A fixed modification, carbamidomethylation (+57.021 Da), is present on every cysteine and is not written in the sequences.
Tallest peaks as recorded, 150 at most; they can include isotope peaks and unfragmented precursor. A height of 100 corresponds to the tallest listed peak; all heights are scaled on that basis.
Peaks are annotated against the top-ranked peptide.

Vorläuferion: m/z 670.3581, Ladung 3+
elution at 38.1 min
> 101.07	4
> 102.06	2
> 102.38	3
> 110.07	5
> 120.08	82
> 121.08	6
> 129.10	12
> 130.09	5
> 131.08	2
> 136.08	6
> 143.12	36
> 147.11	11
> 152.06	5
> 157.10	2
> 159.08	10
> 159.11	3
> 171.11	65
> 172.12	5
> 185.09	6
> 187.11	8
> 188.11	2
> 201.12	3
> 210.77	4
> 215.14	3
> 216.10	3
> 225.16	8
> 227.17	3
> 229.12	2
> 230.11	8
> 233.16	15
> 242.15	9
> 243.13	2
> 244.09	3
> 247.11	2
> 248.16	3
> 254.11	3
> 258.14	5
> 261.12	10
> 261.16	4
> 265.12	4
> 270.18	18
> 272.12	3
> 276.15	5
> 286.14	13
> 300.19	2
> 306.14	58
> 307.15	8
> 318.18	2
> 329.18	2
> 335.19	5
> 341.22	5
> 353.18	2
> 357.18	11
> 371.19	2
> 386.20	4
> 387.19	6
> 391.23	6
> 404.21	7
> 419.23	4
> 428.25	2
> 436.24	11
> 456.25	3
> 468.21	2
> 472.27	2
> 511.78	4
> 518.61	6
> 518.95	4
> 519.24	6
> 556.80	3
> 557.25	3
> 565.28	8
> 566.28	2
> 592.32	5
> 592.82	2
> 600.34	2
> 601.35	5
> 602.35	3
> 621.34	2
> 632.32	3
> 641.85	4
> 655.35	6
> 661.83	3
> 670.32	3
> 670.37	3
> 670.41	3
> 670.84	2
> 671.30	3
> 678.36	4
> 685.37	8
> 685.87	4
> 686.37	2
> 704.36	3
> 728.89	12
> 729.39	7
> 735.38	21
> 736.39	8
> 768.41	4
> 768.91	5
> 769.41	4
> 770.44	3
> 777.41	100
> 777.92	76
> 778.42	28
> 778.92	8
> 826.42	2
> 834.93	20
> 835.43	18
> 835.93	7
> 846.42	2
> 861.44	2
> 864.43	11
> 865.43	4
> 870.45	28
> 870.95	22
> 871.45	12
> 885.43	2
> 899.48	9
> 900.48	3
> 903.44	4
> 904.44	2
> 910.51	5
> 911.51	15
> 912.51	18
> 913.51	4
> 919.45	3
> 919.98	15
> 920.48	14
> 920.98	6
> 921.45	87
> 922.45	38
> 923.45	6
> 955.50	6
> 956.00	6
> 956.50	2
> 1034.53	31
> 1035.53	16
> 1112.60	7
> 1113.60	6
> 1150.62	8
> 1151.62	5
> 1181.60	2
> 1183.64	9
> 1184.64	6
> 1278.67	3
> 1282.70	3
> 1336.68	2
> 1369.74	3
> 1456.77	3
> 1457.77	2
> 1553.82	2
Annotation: y15(2+) (777.41); y15(2+)+i (777.92); b2 (171.11); a2 (143.12); y17(2+) (870.45); y15(2+)+2i (778.42); y17(2+)+i (870.95); y16(2+) (834.93); y16(2+)+i (835.43); b3 (270.18); y18(2+) (919.98); y18(2+)+i (920.48); int VAD (286.14); y17(2+)+2i (871.45); y1-H2O (129.10); y14(2+) (728.89); y1 (147.11); int IDQ (357.18); int AVA (242.15); y8 (899.48); y11 (1183.64); int SV (187.11); y13(2+) (685.37); y15(2+)+3i (778.92); y14(2+)+i (729.39); y3 (404.21); y10 (1112.60); y16(2+)+2i (835.93); int PS (185.09); y19(2+) (955.50); y11+i (1184.64); y4 (519.24); y10+i (1113.60); y3-NH3 (387.19); y18(2+)+2i (920.98); y19(2+)+i (956.00); b2+i (172.12); y15-NH3(2+) (768.91); y11(2+) (592.32); b4 (341.22); y1-NH3 (130.09); y2 (276.15); y2-H2O (258.14); immonium Q (101.07); y15-NH3(2+)+i (769.41); y3-H2O (386.20); y13(2+)+i (685.87); y12(2+) (641.85); y15-H2O(2+) (768.41); y5 (632.32); int LI (227.17); b5 (456.25); y13 (1369.74); int ID-CO (201.12); int SV-CO (159.11); int PSS (272.12); int PSS-H2O (254.11); int DQ-CO (216.10); y8+i (900.48); y14 (1456.77); int DQ (244.09); y10(2+) (556.80); y12 (1282.70); y19(2+)+2i (956.50); int ID (229.12); y17-H2O(2+) (861.44); y11(2+)+i (592.82); int SV+i (188.11); int PSSV (371.19); y13(2+)+2i (686.37); y14+i (1457.77); y15 (1553.82); immonium E (102.06); int PS-CO (157.10); a5 (428.25)
Peptide call: VAVADPSSVAGRPGLIDQEK - 99%
Elemental formula: C86H145N25O30; Calculated monoisotopic mass: 2008.0589 Da; Precursor error: -3.2 ppm; From protein: Talin-2-like (LOC116304195, A0A6P8IU60); Protein positions: 1468-1487; Order not fixed by the main ion series: G11-R12, P13-L15

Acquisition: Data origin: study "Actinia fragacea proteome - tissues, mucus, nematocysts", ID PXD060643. The sample originates from Actinia fragacea. The sample: extract: SDT buffer protein extract, trypsin digest. Digestion protease: trypsin. The measurements used Q Exactive HF as the mass spectrometer and HCD for fragmentation.